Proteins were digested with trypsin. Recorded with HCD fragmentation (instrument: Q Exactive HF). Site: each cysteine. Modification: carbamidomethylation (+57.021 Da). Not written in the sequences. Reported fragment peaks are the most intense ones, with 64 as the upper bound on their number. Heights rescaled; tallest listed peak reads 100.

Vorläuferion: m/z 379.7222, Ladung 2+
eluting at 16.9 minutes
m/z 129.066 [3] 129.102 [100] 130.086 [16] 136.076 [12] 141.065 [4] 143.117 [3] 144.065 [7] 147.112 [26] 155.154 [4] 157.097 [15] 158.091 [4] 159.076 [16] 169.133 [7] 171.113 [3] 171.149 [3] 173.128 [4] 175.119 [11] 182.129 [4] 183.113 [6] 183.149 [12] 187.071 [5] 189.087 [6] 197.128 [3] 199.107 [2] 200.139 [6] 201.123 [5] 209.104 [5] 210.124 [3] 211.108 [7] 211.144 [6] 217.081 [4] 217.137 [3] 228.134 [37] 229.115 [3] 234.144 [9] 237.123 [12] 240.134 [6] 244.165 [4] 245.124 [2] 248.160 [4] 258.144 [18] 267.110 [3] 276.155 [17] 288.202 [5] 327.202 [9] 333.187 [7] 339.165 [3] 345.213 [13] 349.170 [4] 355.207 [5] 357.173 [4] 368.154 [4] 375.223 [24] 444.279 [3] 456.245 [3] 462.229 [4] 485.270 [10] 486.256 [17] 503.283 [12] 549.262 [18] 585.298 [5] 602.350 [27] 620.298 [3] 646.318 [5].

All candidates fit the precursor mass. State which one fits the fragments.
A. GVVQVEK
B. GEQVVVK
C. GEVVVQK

A, peptide GVVQVEK. How many b and y ions match? 6 for A, 2 for B and 2 for C.

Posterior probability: 0.99
Marked peaks:
a2 129.102
internal VQ 228.134
y5 602.350
y1 147.112
y3 375.223
y2-18 258.144
y4-17 486.256
y2 276.155
y1-17 130.086
b2 157.097
y4 503.283
y4-18 485.270
internal VVQ 327.202
internal VQ-28 200.139
internal VQVE 456.245